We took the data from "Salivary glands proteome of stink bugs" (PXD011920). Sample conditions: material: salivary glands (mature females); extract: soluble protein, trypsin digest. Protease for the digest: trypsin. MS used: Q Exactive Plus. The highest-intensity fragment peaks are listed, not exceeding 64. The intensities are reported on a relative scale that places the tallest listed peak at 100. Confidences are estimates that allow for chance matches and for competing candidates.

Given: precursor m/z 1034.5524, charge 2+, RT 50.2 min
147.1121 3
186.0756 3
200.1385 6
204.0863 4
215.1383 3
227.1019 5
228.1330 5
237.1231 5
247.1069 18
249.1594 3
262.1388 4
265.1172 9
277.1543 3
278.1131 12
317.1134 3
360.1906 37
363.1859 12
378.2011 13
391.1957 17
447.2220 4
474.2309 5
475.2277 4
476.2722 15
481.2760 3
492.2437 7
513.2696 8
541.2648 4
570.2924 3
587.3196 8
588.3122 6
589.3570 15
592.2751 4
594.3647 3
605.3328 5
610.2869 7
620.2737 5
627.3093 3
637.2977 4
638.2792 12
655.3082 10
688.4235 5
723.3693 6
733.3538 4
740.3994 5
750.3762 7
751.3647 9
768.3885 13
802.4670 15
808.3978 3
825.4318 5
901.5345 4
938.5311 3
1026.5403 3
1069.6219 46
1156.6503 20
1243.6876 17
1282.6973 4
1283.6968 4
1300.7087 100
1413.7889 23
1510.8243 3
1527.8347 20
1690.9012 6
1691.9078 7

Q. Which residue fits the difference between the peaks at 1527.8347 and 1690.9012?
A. Subtraction gives 163.0665, which matches the residue mass of tyrosine (Y) (163.0633).

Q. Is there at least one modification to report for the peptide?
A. No reportable modification.

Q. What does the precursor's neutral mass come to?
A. From (m/z − 1.00728) × 2 we get 2067.090 Da.

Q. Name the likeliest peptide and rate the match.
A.
  YTLYNIGSSPAVNVLLTDK - 0.99

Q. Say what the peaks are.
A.
147.1121	y1
200.1385	internal NI-CO
215.1383	internal TL
228.1330	internal NI
237.1231	a2
247.1069	b2-H2O
249.1594	internal LY-CO
262.1388	y2
265.1172	b2
277.1543	internal LY
278.1131	internal YN
360.1906	b3-H2O
363.1859	y3
378.2011	b3
391.1957	internal LYN
476.2722	y4
481.2760	internal PAVNV
492.2437	internal TLYN
513.2696	a4
541.2648	b4
589.3570	y5
627.3093	a5
637.2977	b5-H2O
638.2792	b5-NH3
655.3082	b5
688.4235	y6
740.3994	a6
750.3762	b6-H2O
751.3647	b6-NH3
768.3885	b6
802.4670	y7
901.5345	y8
1069.6219	y10
1156.6503	y11
1243.6876	y12
1282.6973	y13-H2O
1283.6968	y13-NH3
1300.7087	y13
1413.7889	y14
1510.8243	y15-NH3
1527.8347	y15
1690.9012	y16
1691.9078	y16 M+1

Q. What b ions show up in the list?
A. b2, b3, b4, b5 and b6.

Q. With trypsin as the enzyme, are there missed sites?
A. Zero.

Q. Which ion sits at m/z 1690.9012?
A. m/z 1690.9012 corresponds to y16, i.e. the last 16 residues (YNIGSSPAVNVLLTDK), charge 1+.

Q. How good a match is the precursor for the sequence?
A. Error in ppm: +0.7 (calculated m/z 1034.5517).